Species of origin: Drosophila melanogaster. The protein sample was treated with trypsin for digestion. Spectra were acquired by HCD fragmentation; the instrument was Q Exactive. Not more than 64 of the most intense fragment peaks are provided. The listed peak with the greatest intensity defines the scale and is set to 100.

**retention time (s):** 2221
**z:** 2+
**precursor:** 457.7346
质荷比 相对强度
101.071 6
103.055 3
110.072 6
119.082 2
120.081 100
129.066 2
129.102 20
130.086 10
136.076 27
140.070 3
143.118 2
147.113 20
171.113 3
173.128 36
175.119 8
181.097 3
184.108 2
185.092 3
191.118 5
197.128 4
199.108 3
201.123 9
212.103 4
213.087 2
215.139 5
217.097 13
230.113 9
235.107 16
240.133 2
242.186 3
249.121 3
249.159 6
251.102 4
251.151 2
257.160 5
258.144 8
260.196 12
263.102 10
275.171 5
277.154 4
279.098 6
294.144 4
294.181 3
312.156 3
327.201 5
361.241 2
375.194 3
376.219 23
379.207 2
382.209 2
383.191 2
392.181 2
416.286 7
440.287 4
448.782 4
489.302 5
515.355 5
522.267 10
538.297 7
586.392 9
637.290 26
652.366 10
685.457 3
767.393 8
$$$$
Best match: FDYITQK
Estimated confidence: 0.99
Modifications: none
Formula: C43H63N9O13
Precursor mass error: +0.1 ppm
Share of listed intensity explained: 58%
Bond coverage: 6 of 6
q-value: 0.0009
Protein match: FACT complex subunit Ssrp1 (Ssrp, Q05344)
Location: 415-421
Neutral mass: 913.455 Da
Residues the ladder does not order: none
Identified fragments: 147.113 y1+, 275.171 y2+, 376.219 y3+, 489.302 y4+, 652.366 y5+, 767.393 y6+, 263.102 b2+, 129.102 y1-H2O+, 130.086 y1-NH3+, 257.160 y2-H2O+, 258.144 y2-NH3+, 375.194 y6-H2O++, 235.107 a2+, 197.128 internal-IT-H2O, 212.103 internal-TQ-H2O, 215.139 internal-IT, 230.113 internal-TQ, 249.159 internal-YI-CO, 251.102 internal-DY-CO, 277.154 internal-YI, 279.098 internal-DY, 392.181 internal-DYI, 101.071 immonium Q, 120.081 immonium F, 136.076 immonium Y